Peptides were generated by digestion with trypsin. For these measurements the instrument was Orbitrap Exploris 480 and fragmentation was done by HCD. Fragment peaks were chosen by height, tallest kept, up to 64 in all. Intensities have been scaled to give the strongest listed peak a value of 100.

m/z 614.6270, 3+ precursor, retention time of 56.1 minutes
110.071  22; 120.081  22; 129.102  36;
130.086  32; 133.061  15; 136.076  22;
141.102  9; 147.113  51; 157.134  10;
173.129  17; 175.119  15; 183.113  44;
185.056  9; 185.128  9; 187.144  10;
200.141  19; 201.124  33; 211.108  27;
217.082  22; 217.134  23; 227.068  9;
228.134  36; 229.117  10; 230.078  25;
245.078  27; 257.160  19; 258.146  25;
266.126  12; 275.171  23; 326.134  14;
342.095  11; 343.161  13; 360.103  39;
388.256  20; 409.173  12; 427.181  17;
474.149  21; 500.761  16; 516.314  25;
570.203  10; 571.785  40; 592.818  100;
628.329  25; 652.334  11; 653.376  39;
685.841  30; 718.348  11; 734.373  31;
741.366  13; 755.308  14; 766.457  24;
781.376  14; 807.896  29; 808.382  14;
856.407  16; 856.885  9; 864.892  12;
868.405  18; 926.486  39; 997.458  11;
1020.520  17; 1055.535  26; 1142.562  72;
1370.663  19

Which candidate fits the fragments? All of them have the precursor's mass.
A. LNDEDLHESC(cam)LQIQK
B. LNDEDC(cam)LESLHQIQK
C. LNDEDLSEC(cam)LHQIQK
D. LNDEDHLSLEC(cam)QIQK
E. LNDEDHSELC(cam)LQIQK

Candidate C, LNDEDLSEC(cam)LHQIQK. Series b and y, matched ions: 12 for A, 12 for B, 16 for C, 10 for D and 10 for E.

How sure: 99%
Interpreted peaks: 147.113 y1, 275.171 y2, 388.256 y3, 516.314 y4, 653.376 y5, 766.457 y6, 926.486 y7, 1055.535 y8, 1142.562 y9, 571.785 y9(2+), 628.329 y10(2+), 1370.663 y11, 685.841 y11(2+), 864.892 y14(2+), 228.134 b2, 343.161 b3, 129.102 y1-H2O, 130.086 y1-NH3, 257.160 y2-H2O, 258.146 y2-NH3, 211.108 b2-NH3, 326.134 b3-NH3, 570.203 b5-NH3, 200.141 a2, 173.129 int LS-CO, 183.113 int LS-H2O, 201.124 int LS, 217.082 int SE, 227.068 int DE-H2O, 229.117 int DL, 230.078 int ND, 245.078 int DE, 266.126 int HQ, 342.095 int DED-H2O, 360.103 int DED, 474.149 int NDED, 110.071 Imm-H